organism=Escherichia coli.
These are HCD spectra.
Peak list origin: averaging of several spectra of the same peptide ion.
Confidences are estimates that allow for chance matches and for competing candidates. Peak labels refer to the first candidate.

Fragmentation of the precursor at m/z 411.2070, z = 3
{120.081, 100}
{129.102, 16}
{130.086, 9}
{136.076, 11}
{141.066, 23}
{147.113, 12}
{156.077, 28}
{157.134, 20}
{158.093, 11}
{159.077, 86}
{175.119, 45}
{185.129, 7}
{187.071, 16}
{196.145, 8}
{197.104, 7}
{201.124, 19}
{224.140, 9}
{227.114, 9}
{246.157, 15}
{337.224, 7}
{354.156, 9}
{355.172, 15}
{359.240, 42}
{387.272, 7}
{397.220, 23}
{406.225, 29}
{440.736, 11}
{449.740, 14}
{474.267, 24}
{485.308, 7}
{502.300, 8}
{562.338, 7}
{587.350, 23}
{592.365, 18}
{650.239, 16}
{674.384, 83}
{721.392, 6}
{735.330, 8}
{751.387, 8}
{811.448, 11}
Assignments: imm(F) at 120.081, internal LA-CO at 157.134, y(1)-NH3 at 158.093, a(2) at 159.077, y(1) at 175.119, internal LA at 185.129, b(2) at 187.071, internal SL at 201.124, y(2) at 246.157, y(3) at 359.240, y(7)-H2O^2 at 397.220, y(7)^2 at 406.225, y(8)-H2O^2 at 440.736, y(8)^2 at 449.740, y(4) at 474.267, y(5) at 587.350, y(6) at 674.384, y(7) at 811.448
Possible identities:
1. DAFSHSLDLAR | 0.99
PTMs: none
Calculated mass: 1230.5993 Da